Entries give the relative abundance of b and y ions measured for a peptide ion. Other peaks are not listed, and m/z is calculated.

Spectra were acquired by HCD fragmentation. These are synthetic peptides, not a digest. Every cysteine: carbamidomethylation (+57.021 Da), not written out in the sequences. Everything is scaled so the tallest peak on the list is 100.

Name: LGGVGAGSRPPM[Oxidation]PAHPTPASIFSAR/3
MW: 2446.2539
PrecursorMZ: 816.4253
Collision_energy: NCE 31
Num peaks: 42
171.113 11 b2
175.119 10 y1
228.134 26 b3
327.203 6 b4
333.188 1 y3
384.224 2 b5
424.735 15 y8++
455.261 4 b6
475.264 2 b11++
480.257 4 y4
523.785 5 y10++
548.782 6 b12++
592.315 9 y11++
593.341 1 y5
597.308 1 b13++
632.827 5 b14++
676.359 5 y13++
680.373 6 y6
701.356 21 b15++
751.410 4 y7
755.416 10 b9
798.404 4 y15++
800.407 6 b17++
846.930 6 y16++
848.462 46 y8
884.452 2 b19++
927.968 1 b20++
949.510 9 y9
968.497 1 y18++
984.510 2 b21++
997.007 9 y19++
1032.526 9 y20++
1046.563 100 y10
1061.036 24 y21++
1096.557 8 b12
1110.571 2 y22++
1139.082 1 y23++
1167.592 4 y24++
1183.622 10 y11
1264.647 11 b14
1351.712 2 y13
1401.706 6 b15

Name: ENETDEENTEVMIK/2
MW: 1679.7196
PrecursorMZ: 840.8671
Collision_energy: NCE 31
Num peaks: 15
147.113 64 y1
244.093 62 b2
260.197 49 y2
373.135 23 b3
391.237 86 y3
490.306 42 y4
589.210 8 b5
619.348 21 y5
718.253 10 b6
720.396 39 y6
834.439 55 y7
963.482 89 y8
1092.524 63 y9
1207.551 100 y10
1308.599 81 y11

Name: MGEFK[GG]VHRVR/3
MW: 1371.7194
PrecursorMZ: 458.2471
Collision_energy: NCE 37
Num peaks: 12
175.119 33 y1
189.069 7 b2
274.187 11 y2
333.712 5 y5++
354.163 6 b5++
454.780 8 y6++
528.315 34 y7++
567.347 8 y4
592.836 23 y8++
621.347 100 y9++
666.416 4 y5
908.554 5 y6

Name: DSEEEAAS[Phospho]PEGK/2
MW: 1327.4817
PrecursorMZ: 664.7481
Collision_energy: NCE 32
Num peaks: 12
147.113 18 y1
203.066 40 b2
204.134 35 y2
332.109 25 b3
430.230 100 y4
461.151 26 b4
590.194 11 b5
597.228 26 y5
668.265 28 y6
739.302 66 y7
868.345 33 y8
997.387 20 y9

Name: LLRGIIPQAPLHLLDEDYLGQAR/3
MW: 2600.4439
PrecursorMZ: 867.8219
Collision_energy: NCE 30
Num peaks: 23
175.119 24 y1
431.236 11 y4
446.292 8 b8++
481.811 26 b9++
655.409 100 b12++
666.466 70 b6
707.383 50 y6
711.951 48 b13++
715.357 47 y12++
768.493 13 b14++
820.426 33 y14++
822.410 10 y7
826.006 24 b15++
891.577 14 b8
948.041 14 b17++
951.453 35 y8
962.615 76 b9
968.500 27 y17++
1066.480 57 y9
1172.751 55 b11
1179.564 100 y10
1292.648 72 y11
1309.810 10 b12

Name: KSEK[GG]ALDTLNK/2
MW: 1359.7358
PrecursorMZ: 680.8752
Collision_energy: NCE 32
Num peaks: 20
147.113 89 y1
216.134 9 b2
261.156 100 y2
345.177 8 b3
374.240 16 y3
475.287 39 y4
494.259 9 b8++
587.315 15 b4
590.314 27 y5
658.352 20 b5
703.398 18 y6
771.436 27 b6
774.436 23 y7
886.463 46 b7
987.511 36 b8
1016.573 18 y8
1100.595 50 b9
1145.616 15 y9
1214.638 24 b10
1232.648 46 y10